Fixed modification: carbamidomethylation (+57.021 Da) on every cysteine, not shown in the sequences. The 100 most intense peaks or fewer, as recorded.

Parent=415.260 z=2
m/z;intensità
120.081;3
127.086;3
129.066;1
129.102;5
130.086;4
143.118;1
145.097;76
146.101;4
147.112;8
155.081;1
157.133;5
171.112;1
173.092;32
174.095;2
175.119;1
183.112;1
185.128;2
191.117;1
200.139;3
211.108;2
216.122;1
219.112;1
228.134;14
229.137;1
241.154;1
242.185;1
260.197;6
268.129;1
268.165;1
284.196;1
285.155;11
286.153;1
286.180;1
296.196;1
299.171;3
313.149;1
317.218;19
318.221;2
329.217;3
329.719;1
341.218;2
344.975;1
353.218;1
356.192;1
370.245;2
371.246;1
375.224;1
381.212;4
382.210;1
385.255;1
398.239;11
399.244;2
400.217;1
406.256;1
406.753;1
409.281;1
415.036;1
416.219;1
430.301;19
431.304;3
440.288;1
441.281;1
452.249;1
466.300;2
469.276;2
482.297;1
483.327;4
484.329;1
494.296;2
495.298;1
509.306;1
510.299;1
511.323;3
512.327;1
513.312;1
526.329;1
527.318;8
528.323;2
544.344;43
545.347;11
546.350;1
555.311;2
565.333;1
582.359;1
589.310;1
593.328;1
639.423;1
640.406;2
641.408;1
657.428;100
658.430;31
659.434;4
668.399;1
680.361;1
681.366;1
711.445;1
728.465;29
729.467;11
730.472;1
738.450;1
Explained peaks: 129.102 y1-H2O, 130.086 y1-NH3, 143.118 internal LG-CO, 145.097 a2, 146.101 a2 iso1, 147.112 y1, 155.081 b2-H2O, 157.133 internal AI-CO, 171.112 internal LG, 173.092 b2, 174.095 b2 iso1, 185.128 internal AI, 200.139 internal IN-CO, 228.134 internal IN, 229.137 internal IN iso1, 242.185 y2-H2O, 260.197 y2, 268.165 b3-H2O, 284.196 internal LGL, 285.155 internal NLG, 299.171 internal AIN, 317.218 y3, 318.221 y3 iso1, 329.217 y6++, 329.719 y6++ iso1, 341.218 internal INL, 382.210 b4-H2O, 398.239 internal INLG, 399.244 internal INLG iso1, 400.217 b4, 406.256 prec-H2O++, 430.301 y4, 431.304 y4 iso1, 527.318 y5-NH3, 528.323 y5-NH3 iso1, 544.344 y5, 545.347 y5 iso1, 546.350 y5 iso2, 640.406 y6-NH3, 641.408 y6-NH3 iso1, 657.428 y6, 658.430 y6 iso1, 659.434 y6 iso2, 711.445 y7-NH3, 728.465 y7, 729.467 y7 iso1, 730.472 y7 iso2
Best candidate: TAINLGLK - high
Mods: none
Theoretical neutral mass: 828.5069 Da
Backbone bonds with an ion: 7 of 7
Protein match: Sphingomyelin phosphodiesterase (SMPD1, P17405)
Position in protein: 99-106
Organism: Homo sapiens
Neutral mass: 828.505 Da

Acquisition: The sample material stems from Homo sapiens. Ions fragmented via HCD.